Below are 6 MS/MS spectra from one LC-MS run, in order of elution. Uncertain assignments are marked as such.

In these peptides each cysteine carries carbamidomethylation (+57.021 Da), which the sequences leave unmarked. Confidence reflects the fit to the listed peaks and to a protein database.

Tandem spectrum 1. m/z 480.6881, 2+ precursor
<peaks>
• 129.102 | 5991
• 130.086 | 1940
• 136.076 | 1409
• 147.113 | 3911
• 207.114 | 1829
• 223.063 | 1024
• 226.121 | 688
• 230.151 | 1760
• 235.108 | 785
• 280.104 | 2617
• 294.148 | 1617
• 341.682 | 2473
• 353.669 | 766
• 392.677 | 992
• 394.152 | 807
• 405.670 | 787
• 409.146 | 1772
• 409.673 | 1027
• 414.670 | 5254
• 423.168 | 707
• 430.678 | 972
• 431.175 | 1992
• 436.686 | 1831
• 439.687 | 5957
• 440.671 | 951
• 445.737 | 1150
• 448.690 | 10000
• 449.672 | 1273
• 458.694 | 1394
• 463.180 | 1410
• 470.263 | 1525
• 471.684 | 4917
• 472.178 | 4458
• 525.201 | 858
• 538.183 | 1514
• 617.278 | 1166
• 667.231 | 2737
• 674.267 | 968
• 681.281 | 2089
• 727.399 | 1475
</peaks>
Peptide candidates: {"[Formyl]-NHEEEM[Oxidation]K": "strong, 90%"}
Chemical formula: C37H57N11O17S; Error: -4.0 ppm; Bonds covered: 5 of 6
Peak identities: {"y1": 147.11, "y2": 294.15, "y5": 681.28, "y6^2": 409.67, "b2": 280.10, "b3": 409.15, "b5": 667.23, "y1-18": 129.10, "y1-17": 130.09, "y2-64": 230.15, "y5-64": 617.28, "precursor-64^2": 448.69, "precursor-18^2": 471.68, "precursor-17^2": 472.18}

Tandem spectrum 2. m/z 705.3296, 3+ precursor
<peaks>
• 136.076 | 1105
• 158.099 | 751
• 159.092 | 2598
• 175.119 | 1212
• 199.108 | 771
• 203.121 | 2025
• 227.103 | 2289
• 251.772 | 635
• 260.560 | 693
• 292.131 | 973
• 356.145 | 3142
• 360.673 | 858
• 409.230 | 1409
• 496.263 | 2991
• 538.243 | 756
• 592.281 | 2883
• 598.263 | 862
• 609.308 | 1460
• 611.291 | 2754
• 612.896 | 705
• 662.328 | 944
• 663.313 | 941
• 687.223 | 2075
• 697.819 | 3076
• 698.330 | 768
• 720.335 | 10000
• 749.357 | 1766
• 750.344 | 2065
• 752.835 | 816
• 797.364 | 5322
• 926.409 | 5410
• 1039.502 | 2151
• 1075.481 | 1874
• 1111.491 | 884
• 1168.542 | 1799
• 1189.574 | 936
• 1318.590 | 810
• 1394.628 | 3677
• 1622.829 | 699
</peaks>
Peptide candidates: {"M[Oxidation]VLS[Dehydrated]YQPEELEWDSPHR": "moderate, 80%", "something unlisted": "very weak, 20%"}
Peak identities: {"y1": 175.12, "y3": 409.23, "y4": 496.26, "y5": 611.29, "y6": 797.36, "y7": 926.41, "y8": 1039.50, "y9": 1168.54, "y11": 1394.63, "y11^2": 697.82, "b5": 592.28, "b6": 720.34, "b9": 1075.48, "y12-18^2": 752.84, "int. PE-28": 199.11, "int. PE": 227.10, "int. YQ": 292.13, "int. PEE": 356.15, "imm(Y)": 136.08, "imm(W)": 159.09}

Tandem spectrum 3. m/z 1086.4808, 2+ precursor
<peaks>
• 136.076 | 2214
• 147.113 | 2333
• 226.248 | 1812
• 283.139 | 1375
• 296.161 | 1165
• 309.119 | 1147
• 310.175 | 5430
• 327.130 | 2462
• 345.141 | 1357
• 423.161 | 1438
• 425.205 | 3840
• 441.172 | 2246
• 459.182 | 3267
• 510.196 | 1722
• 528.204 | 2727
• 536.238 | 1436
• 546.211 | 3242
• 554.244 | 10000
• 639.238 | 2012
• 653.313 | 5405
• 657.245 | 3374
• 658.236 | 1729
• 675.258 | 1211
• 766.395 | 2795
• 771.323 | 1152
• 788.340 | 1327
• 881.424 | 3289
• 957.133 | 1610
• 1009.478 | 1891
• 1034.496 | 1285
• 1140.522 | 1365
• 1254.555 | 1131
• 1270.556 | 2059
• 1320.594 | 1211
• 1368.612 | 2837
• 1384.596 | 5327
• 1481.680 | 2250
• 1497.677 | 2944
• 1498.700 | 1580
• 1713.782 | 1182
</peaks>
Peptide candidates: {"[Formyl]-TSQNSELNNM[Oxidation]QDLVEDYK": "weak, 60%", "TS[Formyl]QNSELNNM[Oxidation]QDLVEDYK": "very weak, 10%", "T[Formyl]SQNSELNNM[Oxidation]QDLVEDYK": "very weak, 10%", "something unlisted": "very weak, 20%"}
Protein's organism: Homo sapiens
Peak identities, assuming the first: {"y1": 147.11, "y2": 310.18, "y3": 425.21, "y4": 554.24, "y5": 653.31, "y6": 766.40, "y7": 881.42, "y8": 1009.48, "y10": 1270.56, "y11": 1384.60, "y12": 1497.68, "y14": 1713.78, "b3": 345.14, "b4": 459.18, "b5": 546.21, "b6": 675.26, "b7": 788.34, "y4-18": 536.24, "y11-64": 1320.59, "b3-18": 327.13, "b4-18": 441.17, "b5-18": 528.20, "b6-18": 657.25, "b6-17": 658.24, "b7-17": 771.32, "imm(Y)": 136.08}

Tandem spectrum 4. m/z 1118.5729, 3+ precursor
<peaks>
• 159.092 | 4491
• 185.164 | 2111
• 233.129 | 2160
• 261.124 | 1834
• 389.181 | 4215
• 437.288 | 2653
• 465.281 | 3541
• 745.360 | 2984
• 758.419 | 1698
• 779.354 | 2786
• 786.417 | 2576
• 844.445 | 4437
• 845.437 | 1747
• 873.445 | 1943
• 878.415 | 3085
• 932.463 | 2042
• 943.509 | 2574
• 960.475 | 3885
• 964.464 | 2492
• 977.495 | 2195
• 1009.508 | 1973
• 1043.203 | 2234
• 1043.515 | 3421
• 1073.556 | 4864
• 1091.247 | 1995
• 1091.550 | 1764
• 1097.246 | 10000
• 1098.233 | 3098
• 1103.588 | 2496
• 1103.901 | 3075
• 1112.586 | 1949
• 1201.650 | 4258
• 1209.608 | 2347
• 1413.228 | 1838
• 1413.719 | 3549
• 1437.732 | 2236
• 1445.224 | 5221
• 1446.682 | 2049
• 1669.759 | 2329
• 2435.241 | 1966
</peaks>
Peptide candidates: {"IITHPNFNGNTLDNDIM[Oxidation]LIKLSS[Formyl]PATLNSR": "very weak, 15%", "IITHPNFNGNTLDNDIM[Oxidation]LIKLSSPATLNS[Formyl]R": "very weak, 10%", "IITHPNFNGNTLDNDIM[Oxidation]LIKLSSPAT[Formyl]LNSR": "very weak, 10%", "something unlisted": "moderate, 65%"}
Peak identities, assuming the first: {"y7": 758.42, "y8": 873.45, "y9": 960.48, "y10": 1073.56, "y11": 1201.65, "y26^2": 1445.22, "y27^3": 1009.51, "b4": 465.28, "b11": 1209.61, "b13": 1437.73, "y26-64^2": 1413.23, "b9-17": 977.50, "a4": 437.29, "precursor-64^3": 1097.25, "precursor-18^3": 1112.59, "y26-64^2 isotope": 1413.72}

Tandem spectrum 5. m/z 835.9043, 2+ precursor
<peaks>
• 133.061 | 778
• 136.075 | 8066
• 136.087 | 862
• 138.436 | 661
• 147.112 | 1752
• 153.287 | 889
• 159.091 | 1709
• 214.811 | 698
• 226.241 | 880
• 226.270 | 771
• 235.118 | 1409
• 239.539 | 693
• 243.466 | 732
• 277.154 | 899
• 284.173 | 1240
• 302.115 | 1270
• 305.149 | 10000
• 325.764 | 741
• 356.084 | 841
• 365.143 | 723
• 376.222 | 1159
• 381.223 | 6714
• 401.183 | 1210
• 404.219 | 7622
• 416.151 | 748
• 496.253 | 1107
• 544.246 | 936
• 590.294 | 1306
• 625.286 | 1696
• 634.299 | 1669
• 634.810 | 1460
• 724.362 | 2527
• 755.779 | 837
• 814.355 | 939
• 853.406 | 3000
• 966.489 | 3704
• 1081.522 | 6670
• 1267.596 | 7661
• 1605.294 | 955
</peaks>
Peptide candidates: {"[Formyl]-LYVWDLEVEDPHK": "strong, 90%"}
Chemical formula: C78H111N17O24; Error: -2.8 ppm; Bonds covered: 11 of 12; Protein's organism: Homo sapiens
Peak identities: {"y1": 147.11, "y2": 284.17, "y3": 381.22, "y4": 496.25, "y5": 625.29, "y6": 724.36, "y7": 853.41, "y8": 966.49, "y9": 1081.52, "y10": 1267.60, "y10^2": 634.30, "b2": 305.15, "b3": 404.22, "b4": 590.29, "a2": 277.15, "a3": 376.22, "int. PH": 235.12, "int. WD": 302.12, "int. VWD": 401.18, "imm(Y)": 136.08, "imm(W)": 159.09}

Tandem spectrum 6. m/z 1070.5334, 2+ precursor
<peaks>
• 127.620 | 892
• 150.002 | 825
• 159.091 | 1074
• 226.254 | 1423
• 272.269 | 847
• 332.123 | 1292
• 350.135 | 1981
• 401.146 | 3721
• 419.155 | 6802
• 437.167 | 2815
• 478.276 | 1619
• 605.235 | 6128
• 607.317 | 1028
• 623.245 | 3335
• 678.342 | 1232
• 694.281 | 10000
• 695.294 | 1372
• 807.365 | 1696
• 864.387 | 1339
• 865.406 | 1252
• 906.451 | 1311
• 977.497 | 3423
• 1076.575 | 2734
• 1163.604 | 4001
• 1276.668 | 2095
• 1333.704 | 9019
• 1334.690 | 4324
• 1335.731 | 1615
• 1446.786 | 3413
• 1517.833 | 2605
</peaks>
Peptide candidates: {"[Formyl]-GYTSWAIGLSVADLAESIMK": "strong, 90%"}
Chemical formula: C96H150N22O31S; Error: -1.7 ppm; Bonds covered: 13 of 19; Protein's organism: Homo sapiens
Peak identities: {"y4": 478.28, "y5": 607.32, "y6": 678.34, "y8": 906.45, "y9": 977.50, "y10": 1076.58, "y11": 1163.60, "y12": 1276.67, "y13": 1333.70, "y14": 1446.79, "y15": 1517.83, "b3": 350.14, "b4": 437.17, "b5": 623.25, "b6": 694.28, "b7": 807.37, "b8": 864.39, "b3-18": 332.12, "b4-18": 419.16, "b5-18": 605.24, "imm(W)": 159.09}

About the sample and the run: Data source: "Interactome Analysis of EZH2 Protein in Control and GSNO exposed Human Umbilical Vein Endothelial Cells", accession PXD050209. Sample from Homo sapiens. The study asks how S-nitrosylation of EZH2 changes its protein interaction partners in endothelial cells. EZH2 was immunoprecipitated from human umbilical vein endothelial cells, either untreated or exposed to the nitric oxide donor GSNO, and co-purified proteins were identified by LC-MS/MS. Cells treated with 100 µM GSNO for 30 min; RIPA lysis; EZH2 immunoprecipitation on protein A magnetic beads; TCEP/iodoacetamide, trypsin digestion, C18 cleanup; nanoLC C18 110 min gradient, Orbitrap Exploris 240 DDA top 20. Experimental condition: strain: HUVEC; material: endothelial cell lysate; extract: EZH2 immunoprecipitate. Protein digestion was performed with trypsin. Instrument and fragmentation method: Orbitrap Exploris 240, HCD.